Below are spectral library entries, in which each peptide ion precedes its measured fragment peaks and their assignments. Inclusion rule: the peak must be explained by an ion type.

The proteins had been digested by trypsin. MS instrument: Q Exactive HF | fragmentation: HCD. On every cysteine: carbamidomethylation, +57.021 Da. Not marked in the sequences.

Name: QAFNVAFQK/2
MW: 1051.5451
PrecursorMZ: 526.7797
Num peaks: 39
101.071 10 a1
120.081 100 imm(F)
129.102 22 y1-H2O
130.086 14 y1-NH3
147.112 20 y1
172.108 18 a2
182.092 16 b2-H2O
183.076 6 b2-NH3
186.123 4 NV-CO internal
191.117 9 AF-CO internal
200.102 12 b2
214.118 3 NV internal
219.112 3 AF internal
257.160 13 y2-H2O
258.144 22 y2-NH3
262.118 20 FN internal
275.171 13 y2
276.133 11 FQ internal
285.154 6 NVA internal
329.159 4 b3-H2O
330.143 6 b3-NH3
347.169 6 b3
361.186 4 FNV internal
422.238 25 y3
432.222 7 AFNV internal
443.203 13 b4-H2O
444.184 8 b4-NH3
476.249 4 y4-NH3
493.276 36 y4
517.773 12 precursor-H2O++
542.270 14 b5-H2O
543.252 10 b5-NH3
592.343 13 y5
613.308 21 b6-H2O
689.357 9 y6-NH3
706.385 15 y6
760.375 10 b7-H2O
836.427 4 y7-NH3
853.454 16 y7
Probability correct: 0.99

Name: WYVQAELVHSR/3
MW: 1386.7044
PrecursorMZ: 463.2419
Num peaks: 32
101.071 8 imm(Q)
102.055 10 imm(E)
110.071 14 imm(H)
136.075 41 imm(Y)
159.091 100 imm(W)
175.119 15 y1
200.109 10 y3++
201.087 5 AE internal
228.134 23 VQ internal
235.143 35 YV-CO internal
249.642 7 y4++
262.150 20 y2
263.138 6 YV internal
322.154 35 a2
329.144 6 QAE internal
350.151 9 b2
382.183 9 y3-NH3
391.196 6 YVQ internal
399.209 59 y3
406.224 7 y7++
461.248 24 y8-H2O++
470.253 6 y8++
498.277 46 y4
560.248 8 b4-NH3
611.361 33 y5
631.285 7 b5-NH3
740.404 35 y6
760.327 8 b6-NH3
811.441 69 y7
921.488 6 y8-H2O
922.470 14 y8-NH3
939.498 30 y8
Probability correct: 0.99

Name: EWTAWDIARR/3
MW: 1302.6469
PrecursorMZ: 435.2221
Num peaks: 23
102.055 4 a1
145.097 18 TA-CO internal
159.091 34 imm(W)
173.091 4 TA internal
175.118 34 y1
230.128 4 AW-CO internal
258.122 4 AW internal
258.173 47 y4++
288.133 12 a2
298.117 11 b2-H2O
315.687 16 y5++
373.150 4 AWD internal
385.229 6 y3-NH3
399.165 4 b3-H2O
408.725 57 y6++
444.244 62 y7++
485.762 6 y8-H2O++
494.768 100 y8++
498.312 7 y4-NH3
515.338 8 y4
613.340 13 y5-NH3
630.366 6 y5
799.416 8 y6-NH3
Probability correct: 0.99

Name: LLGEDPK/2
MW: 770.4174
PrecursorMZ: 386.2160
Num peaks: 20
102.055 1 imm(E)
129.102 15 y1-H2O
130.086 5 y1-NH3
143.118 1 LG-CO internal
147.113 12 y1
159.076 2 GE-CO internal
171.113 1 LG internal
187.071 2 GE internal
199.180 49 a2
226.155 13 y2-H2O
227.139 1 y2-NH3
227.175 8 b2
244.165 100 y2
245.077 1 ED internal
284.196 1 b3
300.155 1 LGE internal
359.191 3 y3
415.182 6 LGED internal
545.256 36 y5
658.340 18 y6
Probability correct: 0.99